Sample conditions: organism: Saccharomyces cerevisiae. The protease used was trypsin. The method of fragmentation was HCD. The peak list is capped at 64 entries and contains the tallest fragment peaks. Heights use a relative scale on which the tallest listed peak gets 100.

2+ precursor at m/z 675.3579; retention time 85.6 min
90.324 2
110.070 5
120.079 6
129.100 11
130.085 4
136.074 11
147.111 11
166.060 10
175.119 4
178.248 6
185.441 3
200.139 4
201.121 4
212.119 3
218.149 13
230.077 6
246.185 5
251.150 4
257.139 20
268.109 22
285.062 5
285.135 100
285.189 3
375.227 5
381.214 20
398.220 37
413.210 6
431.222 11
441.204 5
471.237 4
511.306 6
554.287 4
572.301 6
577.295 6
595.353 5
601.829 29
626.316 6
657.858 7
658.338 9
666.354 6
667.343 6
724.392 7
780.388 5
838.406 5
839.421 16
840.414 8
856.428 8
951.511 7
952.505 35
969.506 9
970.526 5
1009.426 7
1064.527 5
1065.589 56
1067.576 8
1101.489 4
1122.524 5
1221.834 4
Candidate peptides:
#1 FHLLDETIYAK [99%]
Theoretical neutral mass: 1348.7027 Da
Matched intensity: 67%
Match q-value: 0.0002
Assignments: 110.070 [imm. H] | 120.079 [imm. F] | 130.085 [y1-NH3] | 136.074 [imm. Y] | 147.111 [y1] | 200.139 [y2-H2O] | 201.121 [y2-NH3] | 218.149 [y2] | 251.150 [HL internal] | 257.139 [a2] | 285.135 [b2] | 381.214 [y3] | 398.220 [b3] | 511.306 [b4] | 595.353 [y5] | 601.829 [y10²⁺] | 666.354 [parent-H2O²⁺] | 724.392 [y6] | 838.406 [b7-H2O] | 839.421 [y7] | 856.428 [b7] | 951.511 [b8-H2O] | 952.505 [y8] | 969.506 [b8] | 1065.589 [y9]